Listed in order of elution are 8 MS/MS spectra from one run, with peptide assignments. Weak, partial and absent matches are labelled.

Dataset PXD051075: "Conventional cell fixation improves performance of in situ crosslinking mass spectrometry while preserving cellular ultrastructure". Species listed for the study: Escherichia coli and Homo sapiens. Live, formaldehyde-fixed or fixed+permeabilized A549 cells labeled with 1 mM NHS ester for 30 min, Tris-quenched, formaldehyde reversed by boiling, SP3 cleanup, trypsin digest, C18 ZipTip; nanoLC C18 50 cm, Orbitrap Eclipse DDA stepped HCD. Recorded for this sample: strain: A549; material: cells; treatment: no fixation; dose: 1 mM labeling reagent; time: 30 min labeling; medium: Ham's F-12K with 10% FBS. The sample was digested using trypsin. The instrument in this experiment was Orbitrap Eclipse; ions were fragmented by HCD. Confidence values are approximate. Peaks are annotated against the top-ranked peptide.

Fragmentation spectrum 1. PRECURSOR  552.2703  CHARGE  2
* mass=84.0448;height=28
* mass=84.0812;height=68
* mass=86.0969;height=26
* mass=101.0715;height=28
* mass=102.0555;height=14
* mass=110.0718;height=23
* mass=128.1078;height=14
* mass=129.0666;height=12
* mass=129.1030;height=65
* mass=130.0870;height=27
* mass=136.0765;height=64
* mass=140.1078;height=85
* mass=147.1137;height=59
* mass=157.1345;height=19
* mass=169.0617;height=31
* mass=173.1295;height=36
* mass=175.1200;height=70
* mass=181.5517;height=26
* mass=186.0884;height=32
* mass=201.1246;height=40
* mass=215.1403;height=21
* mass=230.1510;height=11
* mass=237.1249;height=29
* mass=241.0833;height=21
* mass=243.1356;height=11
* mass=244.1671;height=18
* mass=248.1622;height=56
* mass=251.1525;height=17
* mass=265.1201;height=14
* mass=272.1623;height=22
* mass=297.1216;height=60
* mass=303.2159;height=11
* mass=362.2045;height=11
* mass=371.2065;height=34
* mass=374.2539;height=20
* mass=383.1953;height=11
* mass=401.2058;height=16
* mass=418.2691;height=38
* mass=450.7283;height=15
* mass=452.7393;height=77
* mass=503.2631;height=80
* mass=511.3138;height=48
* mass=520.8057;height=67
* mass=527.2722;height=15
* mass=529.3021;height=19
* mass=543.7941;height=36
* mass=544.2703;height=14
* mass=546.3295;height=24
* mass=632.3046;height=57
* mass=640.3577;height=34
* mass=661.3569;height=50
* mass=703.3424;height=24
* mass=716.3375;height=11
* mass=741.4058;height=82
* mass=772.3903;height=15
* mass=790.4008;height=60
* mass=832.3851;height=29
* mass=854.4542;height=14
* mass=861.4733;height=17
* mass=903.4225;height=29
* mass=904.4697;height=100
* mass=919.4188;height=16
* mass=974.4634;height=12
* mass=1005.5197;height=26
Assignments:
m/z 84.0448: E-H2O immonium
m/z 102.0555: E immonium
m/z 157.1345: a1
m/z 175.1200: y1
m/z 244.1671: a2
m/z 272.1623: b2
m/z 383.1953: b3-H2O
m/z 401.2058: b3
m/z 632.3046: y6
m/z 703.3424: y7
m/z 832.3851: y8
m/z 919.4188: y9
Sequences that fit:
1. K[Propionyl]SEAPSGESR: toss-up

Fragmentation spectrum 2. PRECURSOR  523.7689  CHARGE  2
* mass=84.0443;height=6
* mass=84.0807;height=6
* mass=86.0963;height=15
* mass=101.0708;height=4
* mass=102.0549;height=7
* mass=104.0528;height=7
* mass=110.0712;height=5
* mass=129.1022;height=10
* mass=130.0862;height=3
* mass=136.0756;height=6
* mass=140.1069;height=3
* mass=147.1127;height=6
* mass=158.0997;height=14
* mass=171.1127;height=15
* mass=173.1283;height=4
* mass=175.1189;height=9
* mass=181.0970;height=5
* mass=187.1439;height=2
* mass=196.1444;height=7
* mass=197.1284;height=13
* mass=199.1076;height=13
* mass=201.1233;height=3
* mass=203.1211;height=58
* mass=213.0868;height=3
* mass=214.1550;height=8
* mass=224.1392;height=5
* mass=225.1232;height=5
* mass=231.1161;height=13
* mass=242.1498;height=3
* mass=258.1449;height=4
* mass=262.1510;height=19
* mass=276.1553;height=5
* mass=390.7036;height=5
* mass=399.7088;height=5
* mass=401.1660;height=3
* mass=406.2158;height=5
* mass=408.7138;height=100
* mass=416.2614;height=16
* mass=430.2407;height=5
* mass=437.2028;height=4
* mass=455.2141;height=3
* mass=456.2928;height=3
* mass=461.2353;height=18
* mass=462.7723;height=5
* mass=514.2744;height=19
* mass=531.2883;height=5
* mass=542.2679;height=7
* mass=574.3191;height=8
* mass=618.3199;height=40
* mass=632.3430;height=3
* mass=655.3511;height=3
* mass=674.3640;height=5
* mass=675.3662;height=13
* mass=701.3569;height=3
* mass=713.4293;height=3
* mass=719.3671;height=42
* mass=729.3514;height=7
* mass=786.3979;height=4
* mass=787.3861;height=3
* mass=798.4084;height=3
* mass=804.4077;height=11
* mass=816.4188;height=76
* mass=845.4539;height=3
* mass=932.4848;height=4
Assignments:
m/z 104.0528: M immonium
m/z 171.1127: int. PT-CO
m/z 175.1189: y1
m/z 181.0970: int. PT-H2O
m/z 197.1284: int. VP
m/z 199.1076: int. PT
m/z 203.1211: a2
m/z 214.1550: int. K[Propionyl]G-CO
m/z 231.1161: b2
m/z 242.1498: int. K[Propionyl]G
m/z 399.7088: y7-H2O 2+
m/z 401.1660: int. PTSD
m/z 408.7138: y7 2+
m/z 416.2614: y3
m/z 531.2883: y4
m/z 618.3199: y5
m/z 701.3569: y6-H2O
m/z 719.3671: y6
m/z 798.4084: y7-H2O
m/z 816.4188: y7
Sequences that fit:
1. MVPTSDK[Propionyl]GR: very likely
Mods: propionylation on K7; Elemental formula: C43H75N13O15S; Error: +0.6 ppm

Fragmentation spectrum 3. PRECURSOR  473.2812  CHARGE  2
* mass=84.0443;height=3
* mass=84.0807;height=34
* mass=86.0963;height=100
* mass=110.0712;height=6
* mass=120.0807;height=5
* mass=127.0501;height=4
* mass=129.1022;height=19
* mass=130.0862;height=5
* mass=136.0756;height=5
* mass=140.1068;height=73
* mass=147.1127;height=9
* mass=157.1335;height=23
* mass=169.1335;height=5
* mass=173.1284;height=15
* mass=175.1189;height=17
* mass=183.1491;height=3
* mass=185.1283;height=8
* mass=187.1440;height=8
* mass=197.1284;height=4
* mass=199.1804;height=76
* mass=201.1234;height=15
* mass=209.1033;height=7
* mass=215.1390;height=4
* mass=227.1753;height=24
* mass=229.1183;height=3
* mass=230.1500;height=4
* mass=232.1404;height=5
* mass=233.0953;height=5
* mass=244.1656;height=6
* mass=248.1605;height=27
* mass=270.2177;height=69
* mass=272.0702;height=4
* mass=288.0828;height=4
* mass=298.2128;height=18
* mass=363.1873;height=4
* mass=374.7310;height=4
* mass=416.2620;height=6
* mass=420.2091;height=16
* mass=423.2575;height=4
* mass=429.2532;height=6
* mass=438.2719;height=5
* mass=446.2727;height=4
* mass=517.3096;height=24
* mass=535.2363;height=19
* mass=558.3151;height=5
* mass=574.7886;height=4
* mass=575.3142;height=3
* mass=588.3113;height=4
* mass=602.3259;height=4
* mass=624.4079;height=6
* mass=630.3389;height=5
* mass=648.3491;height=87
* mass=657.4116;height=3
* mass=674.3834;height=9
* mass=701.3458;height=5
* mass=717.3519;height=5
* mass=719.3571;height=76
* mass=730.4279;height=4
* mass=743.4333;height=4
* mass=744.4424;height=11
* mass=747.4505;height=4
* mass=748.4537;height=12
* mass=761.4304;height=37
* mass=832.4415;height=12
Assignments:
m/z 86.0963: L/I immonium
m/z 157.1335: a1
m/z 175.1189: y1
m/z 232.1404: y2
m/z 270.2177: a2
m/z 298.2128: b2
m/z 416.2620: y3
m/z 429.2532: b3
m/z 517.3096: y4
m/z 630.3389: y5-H2O
m/z 648.3491: y5
m/z 761.4304: y6
Sequences that fit:
1. K[Propionyl]LMTK[Propionyl]GR: likely
2. [Propionyl]-KLMTK[Propionyl]GR: long shot

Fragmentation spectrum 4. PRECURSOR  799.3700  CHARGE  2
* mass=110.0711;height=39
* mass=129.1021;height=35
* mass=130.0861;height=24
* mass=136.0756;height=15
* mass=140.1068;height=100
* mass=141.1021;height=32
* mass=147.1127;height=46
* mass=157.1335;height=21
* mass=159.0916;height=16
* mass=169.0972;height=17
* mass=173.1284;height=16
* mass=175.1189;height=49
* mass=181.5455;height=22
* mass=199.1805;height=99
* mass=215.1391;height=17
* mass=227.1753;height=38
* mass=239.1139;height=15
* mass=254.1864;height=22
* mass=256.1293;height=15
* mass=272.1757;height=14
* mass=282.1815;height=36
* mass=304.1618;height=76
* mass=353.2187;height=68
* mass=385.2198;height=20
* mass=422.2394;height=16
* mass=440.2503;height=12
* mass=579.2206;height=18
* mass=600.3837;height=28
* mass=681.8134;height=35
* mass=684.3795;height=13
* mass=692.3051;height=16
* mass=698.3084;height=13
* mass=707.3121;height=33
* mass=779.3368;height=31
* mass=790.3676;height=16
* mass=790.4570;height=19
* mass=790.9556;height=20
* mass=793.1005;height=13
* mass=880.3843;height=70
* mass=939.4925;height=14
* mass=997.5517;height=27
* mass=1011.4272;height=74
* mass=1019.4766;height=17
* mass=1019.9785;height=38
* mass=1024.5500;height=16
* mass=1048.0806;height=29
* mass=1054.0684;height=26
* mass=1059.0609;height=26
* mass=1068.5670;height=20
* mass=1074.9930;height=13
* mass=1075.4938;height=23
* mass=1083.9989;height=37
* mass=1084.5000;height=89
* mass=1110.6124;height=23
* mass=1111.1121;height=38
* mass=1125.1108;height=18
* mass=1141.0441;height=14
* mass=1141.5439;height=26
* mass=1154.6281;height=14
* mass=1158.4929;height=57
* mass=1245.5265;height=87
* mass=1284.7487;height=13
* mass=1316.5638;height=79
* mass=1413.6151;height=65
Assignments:
m/z 141.1021: int. PA-CO
m/z 157.1335: a1
m/z 169.0972: int. PA
m/z 175.1189: y1
m/z 254.1864: a2
m/z 256.1293: int. PAS
m/z 282.1815: b2
m/z 304.1618: y2
m/z 353.2187: b3
m/z 422.2394: b4-H2O
m/z 440.2503: b4
m/z 579.2206: y4
m/z 692.3051: y5
m/z 698.3084: y12-H2O 2+
m/z 707.3121: y12 2+
m/z 779.3368: y6
m/z 790.3676: parent-H2O 2+
m/z 880.3843: y7
m/z 1011.4272: y8
m/z 1158.4929: y9
m/z 1245.5265: y10
m/z 1316.5638: y11
m/z 1413.6151: y12
Sequences that fit:
1. K[Propionyl]PASFMTSIC[Carbamidomethyl]DER: very likely
Mods: propionylation on K1 and carbamidomethylation on C10; Elemental formula: C67H108N18O23S2; Error: -1.4 ppm

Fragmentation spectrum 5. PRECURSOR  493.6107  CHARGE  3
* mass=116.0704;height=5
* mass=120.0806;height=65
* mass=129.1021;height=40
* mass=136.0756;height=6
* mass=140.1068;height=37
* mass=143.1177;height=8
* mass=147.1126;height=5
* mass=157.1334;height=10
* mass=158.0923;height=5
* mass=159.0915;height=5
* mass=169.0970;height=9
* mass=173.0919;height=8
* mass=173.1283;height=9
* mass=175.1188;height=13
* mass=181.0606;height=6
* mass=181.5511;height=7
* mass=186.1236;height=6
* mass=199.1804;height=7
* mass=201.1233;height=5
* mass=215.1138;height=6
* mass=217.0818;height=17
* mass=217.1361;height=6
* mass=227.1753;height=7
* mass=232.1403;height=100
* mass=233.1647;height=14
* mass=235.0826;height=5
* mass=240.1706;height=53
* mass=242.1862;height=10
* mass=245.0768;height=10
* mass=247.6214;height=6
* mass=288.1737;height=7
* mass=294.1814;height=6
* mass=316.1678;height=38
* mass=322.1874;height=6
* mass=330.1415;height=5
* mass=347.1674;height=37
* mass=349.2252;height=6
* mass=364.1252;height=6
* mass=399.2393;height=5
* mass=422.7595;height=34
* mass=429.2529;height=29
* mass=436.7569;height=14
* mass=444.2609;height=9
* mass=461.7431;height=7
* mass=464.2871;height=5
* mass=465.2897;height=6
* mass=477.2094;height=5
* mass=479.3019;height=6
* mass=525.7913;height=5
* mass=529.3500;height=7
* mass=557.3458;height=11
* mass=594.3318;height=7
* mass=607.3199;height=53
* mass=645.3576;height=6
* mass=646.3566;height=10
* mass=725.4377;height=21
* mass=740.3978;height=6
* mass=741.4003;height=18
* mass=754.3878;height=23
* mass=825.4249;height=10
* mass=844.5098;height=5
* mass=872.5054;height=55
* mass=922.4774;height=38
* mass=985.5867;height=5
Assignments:
m/z 120.0806: F immonium
m/z 157.1334: a1
m/z 158.0923: y1-NH3
m/z 169.0970: int. PA
m/z 175.1188: y1
m/z 215.1138: y2-NH3
m/z 232.1403: y2
m/z 242.1862: int. LK
m/z 247.6214: y4 2+
m/z 288.1737: a2
m/z 316.1678: b2
m/z 330.1415: y3-NH3
m/z 347.1674: y3
m/z 429.2529: b3
m/z 436.7569: b7 2+
m/z 444.2609: int. KPAF
m/z 461.7431: y8 2+
m/z 477.2094: y4-NH3
m/z 525.7913: y9 2+
m/z 529.3500: a4
m/z 557.3458: b4
m/z 607.3199: y5
m/z 725.4377: b6
m/z 754.3878: y6
m/z 825.4249: y7
m/z 844.5098: a7
m/z 872.5054: b7
m/z 922.4774: y8
m/z 985.5867: b8
Sequences that fit:
1. K[Propionyl]MLKPAFIFDGR: likely
2. [Propionyl]-KMLKPAFIFDGR: long shot

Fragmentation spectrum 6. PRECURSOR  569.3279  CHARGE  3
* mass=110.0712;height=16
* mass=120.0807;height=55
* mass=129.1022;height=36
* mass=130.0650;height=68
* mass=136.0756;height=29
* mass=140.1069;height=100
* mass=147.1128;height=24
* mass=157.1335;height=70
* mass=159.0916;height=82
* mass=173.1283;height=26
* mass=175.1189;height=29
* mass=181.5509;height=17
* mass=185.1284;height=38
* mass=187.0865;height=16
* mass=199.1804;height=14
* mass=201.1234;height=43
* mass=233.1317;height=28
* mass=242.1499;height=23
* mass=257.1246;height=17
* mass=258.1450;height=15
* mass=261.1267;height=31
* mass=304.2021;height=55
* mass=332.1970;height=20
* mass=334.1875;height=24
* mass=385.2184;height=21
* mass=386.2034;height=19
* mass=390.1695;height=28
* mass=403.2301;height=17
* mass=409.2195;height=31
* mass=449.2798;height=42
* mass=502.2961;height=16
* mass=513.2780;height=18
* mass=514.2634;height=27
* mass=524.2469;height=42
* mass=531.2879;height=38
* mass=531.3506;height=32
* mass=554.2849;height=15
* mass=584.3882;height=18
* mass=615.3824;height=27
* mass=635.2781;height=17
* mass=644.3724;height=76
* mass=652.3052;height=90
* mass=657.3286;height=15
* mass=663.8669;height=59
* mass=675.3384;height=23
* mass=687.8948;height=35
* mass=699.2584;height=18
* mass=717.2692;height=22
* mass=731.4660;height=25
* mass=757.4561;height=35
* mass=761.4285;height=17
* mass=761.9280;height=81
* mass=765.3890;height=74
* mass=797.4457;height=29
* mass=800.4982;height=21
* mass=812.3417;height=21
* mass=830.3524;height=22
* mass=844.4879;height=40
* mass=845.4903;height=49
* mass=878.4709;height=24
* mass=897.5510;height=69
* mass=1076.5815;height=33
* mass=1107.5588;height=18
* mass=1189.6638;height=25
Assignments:
m/z 120.0807: F immonium
m/z 157.1335: a1
m/z 175.1189: y1
m/z 304.2021: a2
m/z 332.1970: b2
m/z 449.2798: y8 2+
m/z 502.2961: y4
m/z 615.3824: y5
m/z 800.4982: y7
m/z 897.5510: y8
Sequences that fit:
1. K[Propionyl]FESLFPGKLEVVR via the M+1 peak: long shot

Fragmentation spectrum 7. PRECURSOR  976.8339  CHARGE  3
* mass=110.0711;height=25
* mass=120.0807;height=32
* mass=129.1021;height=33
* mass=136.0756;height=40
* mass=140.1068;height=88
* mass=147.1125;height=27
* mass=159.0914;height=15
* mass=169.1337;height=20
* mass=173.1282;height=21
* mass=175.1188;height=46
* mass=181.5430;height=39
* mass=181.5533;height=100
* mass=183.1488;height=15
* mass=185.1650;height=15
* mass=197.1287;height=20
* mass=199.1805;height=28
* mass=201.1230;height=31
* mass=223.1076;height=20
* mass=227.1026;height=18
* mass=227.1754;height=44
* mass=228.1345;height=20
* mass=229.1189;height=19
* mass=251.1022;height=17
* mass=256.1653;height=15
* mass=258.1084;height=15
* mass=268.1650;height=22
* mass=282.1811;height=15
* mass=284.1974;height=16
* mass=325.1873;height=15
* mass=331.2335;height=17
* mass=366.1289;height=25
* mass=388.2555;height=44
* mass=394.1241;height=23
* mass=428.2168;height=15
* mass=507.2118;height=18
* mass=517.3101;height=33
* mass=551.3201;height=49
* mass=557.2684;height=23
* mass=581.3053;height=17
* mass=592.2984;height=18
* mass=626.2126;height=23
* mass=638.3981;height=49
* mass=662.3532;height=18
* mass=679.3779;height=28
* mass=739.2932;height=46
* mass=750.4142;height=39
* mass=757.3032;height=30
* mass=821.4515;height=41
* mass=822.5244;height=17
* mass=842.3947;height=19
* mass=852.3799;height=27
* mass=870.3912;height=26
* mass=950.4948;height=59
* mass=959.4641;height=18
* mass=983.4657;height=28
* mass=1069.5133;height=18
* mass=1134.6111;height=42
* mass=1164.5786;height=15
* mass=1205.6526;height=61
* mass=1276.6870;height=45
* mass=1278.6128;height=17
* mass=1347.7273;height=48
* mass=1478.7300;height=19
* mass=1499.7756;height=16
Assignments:
m/z 129.1021: y1-H2O
m/z 136.0756: Y immonium
m/z 147.1125: y1
m/z 199.1805: int. LI-CO
m/z 201.1230: int. DL-CO
m/z 223.1076: a2
m/z 227.1754: int. LI
m/z 228.1345: int. IGG
m/z 229.1189: int. DL
m/z 251.1022: b2
m/z 256.1653: int. AK[Propionyl]
m/z 284.1974: int. IIG
m/z 331.2335: y2
m/z 366.1289: b3
m/z 388.2555: y3
m/z 394.1241: int. DYD
m/z 507.2118: int. DYDL
m/z 551.3201: y4
m/z 626.2126: b5-H2O
m/z 662.3532: y5-NH3
m/z 679.3779: y5
m/z 739.2932: b6-H2O
m/z 750.4142: y6
m/z 757.3032: b6
m/z 821.4515: y7
m/z 842.3947: a7
m/z 852.3799: b7-H2O
m/z 870.3912: b7
m/z 950.4948: y8
m/z 983.4657: b8
m/z 1134.6111: y9
m/z 1205.6526: y10
m/z 1276.6870: y11
m/z 1347.7273: y12
Sequences that fit:
1. SYDYDLIIIGGGSGGLAAAK[Propionyl]EAAQYGK[Propionyl]K: very likely
Mods: propionylation on K20 and propionylation on K27; Elemental formula: C132H206N32O43; Error: -4.0 ppm

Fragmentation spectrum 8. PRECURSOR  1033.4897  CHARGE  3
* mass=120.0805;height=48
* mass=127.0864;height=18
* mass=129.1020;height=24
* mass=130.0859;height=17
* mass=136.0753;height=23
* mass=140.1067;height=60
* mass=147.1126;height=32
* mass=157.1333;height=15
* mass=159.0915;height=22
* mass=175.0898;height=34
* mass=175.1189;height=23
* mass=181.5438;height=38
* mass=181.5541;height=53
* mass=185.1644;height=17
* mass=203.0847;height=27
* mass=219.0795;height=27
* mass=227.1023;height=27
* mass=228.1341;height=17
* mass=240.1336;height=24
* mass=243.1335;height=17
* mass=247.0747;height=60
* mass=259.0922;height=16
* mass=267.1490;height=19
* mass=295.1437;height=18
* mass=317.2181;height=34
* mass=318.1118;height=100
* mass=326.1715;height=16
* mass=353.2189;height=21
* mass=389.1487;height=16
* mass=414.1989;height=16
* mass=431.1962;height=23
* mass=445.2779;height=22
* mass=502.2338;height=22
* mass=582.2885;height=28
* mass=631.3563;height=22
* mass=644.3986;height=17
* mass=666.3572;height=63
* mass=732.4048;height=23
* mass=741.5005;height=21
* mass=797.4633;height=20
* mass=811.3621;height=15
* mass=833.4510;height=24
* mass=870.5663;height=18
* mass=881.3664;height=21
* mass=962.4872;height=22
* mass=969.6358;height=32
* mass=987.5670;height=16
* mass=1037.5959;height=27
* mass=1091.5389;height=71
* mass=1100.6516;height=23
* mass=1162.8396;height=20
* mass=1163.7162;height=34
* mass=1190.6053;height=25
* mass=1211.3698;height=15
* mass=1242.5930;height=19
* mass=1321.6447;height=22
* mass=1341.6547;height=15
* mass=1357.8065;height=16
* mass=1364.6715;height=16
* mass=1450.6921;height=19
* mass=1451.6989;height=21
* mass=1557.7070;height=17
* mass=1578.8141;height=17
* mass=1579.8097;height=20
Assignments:
m/z 120.0805: F immonium
m/z 129.1020: y1-H2O
m/z 130.0859: y1-NH3
m/z 147.1126: y1
m/z 159.0915: W immonium
m/z 267.1490: a2
m/z 295.1437: b2
m/z 317.2181: y3
m/z 353.2189: int. PAK[Propionyl]
m/z 414.1989: int. K[Propionyl]ND
m/z 445.2779: y4
m/z 582.2885: int. PAK[Propionyl]ND
m/z 631.3563: y5
m/z 732.4048: y6
m/z 833.4510: y7
m/z 881.3664: b7
m/z 962.4872: y8
m/z 1091.5389: y9
m/z 1190.6053: y10
m/z 1321.6447: y11
m/z 1450.6921: y12
m/z 1451.6989: y12 isotope
Sequences that fit:
1. FFEEVNDPAK[Propionyl]NDALEMVEETTWQGLK via the M+2 peak: very likely
Mods: propionylation on K10; Elemental formula: C138H206N32O47S